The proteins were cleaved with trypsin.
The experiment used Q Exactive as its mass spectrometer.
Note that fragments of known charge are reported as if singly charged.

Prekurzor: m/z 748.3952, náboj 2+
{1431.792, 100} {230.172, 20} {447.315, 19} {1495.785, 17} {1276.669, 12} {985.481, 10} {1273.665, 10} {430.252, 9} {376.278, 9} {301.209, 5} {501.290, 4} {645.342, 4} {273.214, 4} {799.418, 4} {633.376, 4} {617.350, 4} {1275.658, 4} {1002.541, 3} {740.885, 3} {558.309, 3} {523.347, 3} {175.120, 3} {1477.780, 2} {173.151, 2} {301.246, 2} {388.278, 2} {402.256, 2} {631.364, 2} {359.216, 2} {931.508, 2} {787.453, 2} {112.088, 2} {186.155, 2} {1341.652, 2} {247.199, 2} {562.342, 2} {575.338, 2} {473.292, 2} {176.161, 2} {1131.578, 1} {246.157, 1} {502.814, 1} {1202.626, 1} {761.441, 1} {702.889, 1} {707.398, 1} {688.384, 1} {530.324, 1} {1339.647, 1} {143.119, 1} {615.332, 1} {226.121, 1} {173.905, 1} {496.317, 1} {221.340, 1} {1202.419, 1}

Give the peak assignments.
{"y(1) +K(tmt)": 376.278, "y(2) +A": 447.315, "y(3) +D": 562.342, "y(4) +A": 633.376, "b(1) +(tmt)-A": 301.209, "b(2) +E": 430.252, "b(3) +A": 501.290, "b(4) +G": 558.309, "b(5) +S": 645.342, "y(6)-CH4SO": 787.453, "y(8)-CH4SO": 931.508, "y(9)-CH4SO": 1002.541, "b(7)-CH4SO": 799.418, "b(9)-CH4SO": 985.481, "a(1)": 273.214, "a(2)": 402.256, "a(3)": 473.292, "a(5)": 617.350, "parent": 1495.785, "intact tag": 230.172}

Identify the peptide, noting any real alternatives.
(tmt)-AEAGSAM(ox)ADAK(tmt) - 0.99

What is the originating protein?
LIPOPROTEIN (H16_A3341, Q0K6G1), residues 79 to 89.

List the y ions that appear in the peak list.
y1, y2, y3 and y4.

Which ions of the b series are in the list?
b1, b2, b3, b4 and b5.

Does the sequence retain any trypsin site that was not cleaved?
Missed cleavages: none.